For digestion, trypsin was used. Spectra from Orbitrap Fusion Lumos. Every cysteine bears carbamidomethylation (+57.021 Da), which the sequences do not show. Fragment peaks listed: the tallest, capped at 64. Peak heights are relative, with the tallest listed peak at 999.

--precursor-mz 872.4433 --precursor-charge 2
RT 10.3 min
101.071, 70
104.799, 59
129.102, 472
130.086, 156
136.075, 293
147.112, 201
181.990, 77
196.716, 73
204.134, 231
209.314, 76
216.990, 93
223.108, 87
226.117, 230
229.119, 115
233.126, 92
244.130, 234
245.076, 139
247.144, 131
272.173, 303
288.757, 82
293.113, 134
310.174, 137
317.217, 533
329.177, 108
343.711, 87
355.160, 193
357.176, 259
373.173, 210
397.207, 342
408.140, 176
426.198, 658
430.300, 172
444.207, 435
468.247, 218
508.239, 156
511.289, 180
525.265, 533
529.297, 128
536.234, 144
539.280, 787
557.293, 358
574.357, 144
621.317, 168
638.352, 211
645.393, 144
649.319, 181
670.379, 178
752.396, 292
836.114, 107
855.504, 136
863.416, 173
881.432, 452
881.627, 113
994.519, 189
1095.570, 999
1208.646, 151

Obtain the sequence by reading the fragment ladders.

Precursor (2+) at m/z 872.4433: neutral mass 1742.872 Da.

In the y series, reading runs from the C-terminus and begins at water plus a proton (19.018):
y1 147.112: +128.094 = K
y2 310.174: +163.062 = Y
y3 397.207: +87.033 = S
y4 468.247: +71.040 = A
y5 525.265: +57.018 = G
y6 638.352: +113.087 = L/I
y7 752.396: +114.044 = N
y8 881.432: +129.036 = E
y9 994.519: +113.087 = L/I
y10 1095.570: +101.051 = T
y11 1208.646: +113.076 = L/I
The gap from the last y ion to the whole peptide (MH+) is 535.23, which corresponds to residues not identified by this step

b ladder from the N-terminus, baseline proton = 1.007:
b2 244.130: +243.123 = tentatively D + K, or R + S, order unknown
b3 373.173: +129.043 = E
b4 536.234: +163.061 = Y
b5 649.319: +113.085 = L/I

From these steps alone: <243.123>EYLTLENLGASYK. L = Leu or Ile.

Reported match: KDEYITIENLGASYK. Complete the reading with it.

243.123 Da is KD, whose residues add up to 243.122.
Calculated mass 1742.873 Da; observed 1742.872 Da.

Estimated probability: 99%
Peaks accounted for: y1-H2O = 129.10 | y1-NH3 = 130.09 | immonium Y = 136.08 | y1 = 147.11 | b2-H2O = 226.12 | b2 = 244.13 | int(DE) = 245.08 | int(EY) = 293.11 | y2 = 310.17 | b3-H2O = 355.16 | int(IEN) = 357.18 | b3 = 373.17 | y3 = 397.21 | int(DEY) = 408.14 | y4 = 468.25 | y5-NH3 = 508.24 | y5 = 525.27 | b4 = 536.23 | y10-H2O(2+) = 539.28 | y6-NH3 = 621.32 | y6 = 638.35 | b5 = 649.32 | y7 = 752.40 | y8-H2O = 863.42 | y8 = 881.43 | y9 = 994.52 | y10 = 1095.57 | y11 = 1208.65